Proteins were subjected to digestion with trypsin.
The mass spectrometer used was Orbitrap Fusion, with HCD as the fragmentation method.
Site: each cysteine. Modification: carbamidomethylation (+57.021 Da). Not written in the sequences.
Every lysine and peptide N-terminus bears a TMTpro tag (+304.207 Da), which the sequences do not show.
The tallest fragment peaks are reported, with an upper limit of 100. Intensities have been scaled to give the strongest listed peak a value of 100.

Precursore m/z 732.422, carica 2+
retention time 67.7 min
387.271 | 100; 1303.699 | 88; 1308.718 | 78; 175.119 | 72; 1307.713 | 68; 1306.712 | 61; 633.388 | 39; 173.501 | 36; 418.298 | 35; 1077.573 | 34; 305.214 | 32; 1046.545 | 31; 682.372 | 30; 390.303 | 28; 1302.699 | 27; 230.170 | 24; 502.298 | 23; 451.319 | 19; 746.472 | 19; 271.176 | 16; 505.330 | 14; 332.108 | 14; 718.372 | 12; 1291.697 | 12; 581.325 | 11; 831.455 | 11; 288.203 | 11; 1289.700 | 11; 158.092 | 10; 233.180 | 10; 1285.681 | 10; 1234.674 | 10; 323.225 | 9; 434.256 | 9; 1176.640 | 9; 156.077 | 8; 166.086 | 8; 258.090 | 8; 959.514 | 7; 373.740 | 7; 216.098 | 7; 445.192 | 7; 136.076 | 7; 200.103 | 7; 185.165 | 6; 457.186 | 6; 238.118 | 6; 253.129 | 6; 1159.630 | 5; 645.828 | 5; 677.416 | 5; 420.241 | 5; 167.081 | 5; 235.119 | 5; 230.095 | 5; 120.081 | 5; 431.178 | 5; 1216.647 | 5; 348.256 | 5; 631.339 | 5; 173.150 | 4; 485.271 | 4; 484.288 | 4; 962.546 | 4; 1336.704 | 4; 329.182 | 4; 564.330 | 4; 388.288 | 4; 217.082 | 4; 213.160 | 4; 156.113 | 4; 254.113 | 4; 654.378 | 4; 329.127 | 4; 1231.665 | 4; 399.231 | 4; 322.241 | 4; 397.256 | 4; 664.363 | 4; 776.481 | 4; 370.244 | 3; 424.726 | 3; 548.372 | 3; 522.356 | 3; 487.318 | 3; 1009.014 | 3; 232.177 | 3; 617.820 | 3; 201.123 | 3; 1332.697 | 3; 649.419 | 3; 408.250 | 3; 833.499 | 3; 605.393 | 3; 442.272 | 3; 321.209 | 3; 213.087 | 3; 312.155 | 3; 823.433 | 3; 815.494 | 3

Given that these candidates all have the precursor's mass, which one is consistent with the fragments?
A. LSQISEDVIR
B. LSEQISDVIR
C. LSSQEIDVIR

A (LSQISEDVIR). Matches (b and y ions) = 17 for A, 11 for B and 11 for C.

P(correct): 99%
Peaks accounted for: y(3) 387.271, y(1) 175.119, b(3) 633.388, b(1) 418.298, b(7) 1077.573, intact tag 305.214, y(9) 1046.545, a(1) 390.303, y(4) 502.298, b(4) 746.472, y(2)-NH3 271.176, b(2) 505.330, internal-SED 332.108, y(6) 718.372, y(7) 831.455, y(2) 288.203, y(1)-NH3 158.092, b(8) 1176.640, y(8) 959.514, internal-ISED 445.192, internal-SEDV 431.178, y(5) 631.339, y(4)-NH3 485.271, y(4)-H2O 484.288, b(6) 962.546, internal-SQI 329.182, y(3)-NH3 370.244, b(2)-H2O 487.318, b(5) 833.499, a(3) 605.393, b(5)-H2O 815.494